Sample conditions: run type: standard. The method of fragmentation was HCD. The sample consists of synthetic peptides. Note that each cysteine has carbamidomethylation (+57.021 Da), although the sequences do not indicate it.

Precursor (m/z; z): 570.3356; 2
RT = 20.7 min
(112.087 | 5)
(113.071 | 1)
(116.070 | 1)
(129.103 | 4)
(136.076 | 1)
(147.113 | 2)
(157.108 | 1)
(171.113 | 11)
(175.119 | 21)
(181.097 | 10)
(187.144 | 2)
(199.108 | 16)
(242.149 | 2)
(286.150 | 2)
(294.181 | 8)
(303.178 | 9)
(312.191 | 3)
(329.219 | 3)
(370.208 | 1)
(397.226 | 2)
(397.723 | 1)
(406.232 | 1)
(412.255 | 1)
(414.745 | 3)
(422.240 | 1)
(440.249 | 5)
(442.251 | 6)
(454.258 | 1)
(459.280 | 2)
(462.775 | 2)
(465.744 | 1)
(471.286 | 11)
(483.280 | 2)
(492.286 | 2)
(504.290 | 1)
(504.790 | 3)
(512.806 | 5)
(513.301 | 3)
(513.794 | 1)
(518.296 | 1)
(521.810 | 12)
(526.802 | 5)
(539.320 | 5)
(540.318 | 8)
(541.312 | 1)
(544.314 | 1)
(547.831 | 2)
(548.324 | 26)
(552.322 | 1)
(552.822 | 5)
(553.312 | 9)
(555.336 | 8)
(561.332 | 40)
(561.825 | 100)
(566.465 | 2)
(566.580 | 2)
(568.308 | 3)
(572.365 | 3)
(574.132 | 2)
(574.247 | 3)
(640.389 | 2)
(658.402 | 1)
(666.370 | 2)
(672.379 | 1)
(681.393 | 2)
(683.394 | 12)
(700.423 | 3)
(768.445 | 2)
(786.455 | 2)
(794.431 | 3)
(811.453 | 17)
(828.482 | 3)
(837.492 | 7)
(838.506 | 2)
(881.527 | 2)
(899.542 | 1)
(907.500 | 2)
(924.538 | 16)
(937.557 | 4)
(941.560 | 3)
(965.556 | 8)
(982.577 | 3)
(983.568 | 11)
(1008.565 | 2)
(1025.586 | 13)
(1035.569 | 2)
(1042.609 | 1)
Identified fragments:
| m/z | ion |
|---|---|
| 175.119 | y1 |
| 303.178 | y2 |
| 459.280 | y3 |
| 572.365 | y4 |
| 700.423 | y5 |
| 828.482 | y6 |
| 414.745 | y6(2+) |
| 941.560 | y7 |
| 471.286 | y7(2+) |
| 1042.609 | y8 |
| 521.810 | y8(2+) |
| 199.108 | b2 |
| 312.191 | b3 |
| 440.249 | b4 |
| 568.308 | b5 |
| 681.393 | b6 |
| 837.492 | b7 |
| 965.556 | b8 |
| 483.280 | b8(2+) |
| 157.108 | y1-18 |
| 286.150 | y2-17 |
| 442.251 | y3-17 |
| 555.336 | y4-17 |
| 683.394 | y5-17 |
| 811.453 | y6-17 |
| 406.232 | y6-17(2+) |
| 924.538 | y7-17 |
| 462.775 | y7-17(2+) |
| 1025.586 | y8-17 |
| 512.806 | y8-18(2+) |
| 513.301 | y8-17(2+) |
| 181.097 | b2-18 |
| 294.181 | b3-18 |
| 422.240 | b4-18 |
| 171.113 | a2 |
| 412.255 | a4 |
| 937.557 | a8 |
| 561.332 | p-18(2+) |
| 561.825 | p-17(2+) |
| 242.149 | int LQ |
| 370.208 | int LQQ |
| 112.087 | imm(R-17) |
Sequences that fit:
#1 PTLQQLRQR [99%]
PTMs: none; Calculated mass: 1138.6571 Da; Precursor mass error: -0.4 ppm; Stretches of unproven order: none